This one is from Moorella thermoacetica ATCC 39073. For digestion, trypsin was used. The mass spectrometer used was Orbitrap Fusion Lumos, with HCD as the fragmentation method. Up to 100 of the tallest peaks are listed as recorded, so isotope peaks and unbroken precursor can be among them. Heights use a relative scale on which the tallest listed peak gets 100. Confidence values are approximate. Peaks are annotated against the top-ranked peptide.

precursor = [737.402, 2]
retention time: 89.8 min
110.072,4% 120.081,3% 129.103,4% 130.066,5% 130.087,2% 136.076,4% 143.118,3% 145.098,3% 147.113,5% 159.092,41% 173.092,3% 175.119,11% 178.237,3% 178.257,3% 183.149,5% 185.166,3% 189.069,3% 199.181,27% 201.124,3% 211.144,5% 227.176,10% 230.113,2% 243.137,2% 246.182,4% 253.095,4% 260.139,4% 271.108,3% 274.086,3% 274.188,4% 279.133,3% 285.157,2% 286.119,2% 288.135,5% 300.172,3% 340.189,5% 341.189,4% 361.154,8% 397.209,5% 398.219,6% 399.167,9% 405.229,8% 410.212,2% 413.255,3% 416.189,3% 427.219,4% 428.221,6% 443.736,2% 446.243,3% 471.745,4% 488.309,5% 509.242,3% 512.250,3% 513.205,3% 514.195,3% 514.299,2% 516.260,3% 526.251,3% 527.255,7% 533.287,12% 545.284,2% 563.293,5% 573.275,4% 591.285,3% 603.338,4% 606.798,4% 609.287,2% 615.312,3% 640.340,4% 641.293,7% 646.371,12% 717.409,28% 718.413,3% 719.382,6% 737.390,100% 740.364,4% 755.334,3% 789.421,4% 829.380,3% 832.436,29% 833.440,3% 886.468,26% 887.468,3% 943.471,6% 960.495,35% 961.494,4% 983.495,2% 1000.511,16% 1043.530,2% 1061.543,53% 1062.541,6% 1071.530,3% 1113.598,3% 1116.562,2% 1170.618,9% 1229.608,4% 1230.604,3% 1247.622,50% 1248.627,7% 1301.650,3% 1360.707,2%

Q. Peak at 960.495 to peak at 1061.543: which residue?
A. Delta = 101.048; match: threonine (T) (residue mass 101.048).

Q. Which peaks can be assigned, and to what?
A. 159.09 [imm. W]; 175.12 [y1]; 199.18 [a2]; 227.18 [b2]; 230.11 [int. TQ]; 260.14 [int. WT-28]; 274.19 [y2]; 288.14 [int. WT]; 300.17 [int. IW]; 405.23 [y3]; 413.26 [b3]; 471.75 [y8-18(2+)]; 514.30 [b4]; 516.26 [y4-17]; 533.29 [y4]; 615.31 [y10-18(2+)]; 646.37 [y5]; 717.41 [y6]; 718.41 [y6 M+1]; 740.36 [b6-17]; 832.44 [y7]; 833.44 [y7 M+1]; 943.47 [y8-17]; 960.50 [y8]; 961.49 [y8 M+1]; 1043.53 [y9-18]; 1061.54 [y9]; 1062.54 [y9 M+1]; 1229.61 [y10-18]; 1230.60 [y10-18 M+1]; 1247.62 [y10]; 1248.63 [y10 M+1]; 1360.71 [y11]

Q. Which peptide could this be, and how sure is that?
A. IIWTQDALQMVR, near certain, 99%
Looks chimeric with: ATMGINPWDLEVK (2+, m/z 737.38): 147.11 [y1]; 173.09 [b2]; 246.18 [y2]; 361.15 [b4]; 488.31 [y4]; 603.34 [y5]; 789.42 [y6]; 886.47 [y7]; 1000.51 [y8]; 1113.60 [y9]; 1170.62 [y10]; 1301.65 [y11]